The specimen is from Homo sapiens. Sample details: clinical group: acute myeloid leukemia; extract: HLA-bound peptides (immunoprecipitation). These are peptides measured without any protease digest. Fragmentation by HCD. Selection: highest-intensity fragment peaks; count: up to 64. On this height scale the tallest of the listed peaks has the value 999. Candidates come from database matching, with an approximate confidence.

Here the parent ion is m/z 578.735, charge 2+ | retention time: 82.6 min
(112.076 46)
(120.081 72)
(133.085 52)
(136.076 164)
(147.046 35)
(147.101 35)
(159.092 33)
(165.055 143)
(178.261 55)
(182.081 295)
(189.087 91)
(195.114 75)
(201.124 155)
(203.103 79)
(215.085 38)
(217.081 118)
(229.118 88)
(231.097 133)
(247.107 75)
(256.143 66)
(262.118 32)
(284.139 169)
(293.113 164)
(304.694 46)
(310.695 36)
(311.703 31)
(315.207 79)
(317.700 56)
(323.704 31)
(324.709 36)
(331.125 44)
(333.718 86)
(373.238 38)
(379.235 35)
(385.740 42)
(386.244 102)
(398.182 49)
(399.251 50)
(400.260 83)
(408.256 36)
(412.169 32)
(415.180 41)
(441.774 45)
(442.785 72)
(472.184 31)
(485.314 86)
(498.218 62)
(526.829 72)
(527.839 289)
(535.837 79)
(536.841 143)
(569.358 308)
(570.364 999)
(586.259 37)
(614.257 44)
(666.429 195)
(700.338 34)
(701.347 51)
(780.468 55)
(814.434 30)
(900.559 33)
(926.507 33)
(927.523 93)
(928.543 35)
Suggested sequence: SENPWMTEY (99%)
Modified residues: none | Elemental formula: C51H69N11O18S | Intensity explained: 17% | Source protein: Centriole, cilia and spindle-associated protein (CCSAP, Q6IQ19) | Residues: 254-262 | Protein's organism: Homo sapiens
Interpreted peaks: 136.076 = imm. Y; 159.092 = imm. W; 182.081 = y1; 189.087 = a2; 217.081 = b2; 293.113 = y2-H2O; 331.125 = b3; 412.169 = y3; 586.259 = a5; 614.257 = b5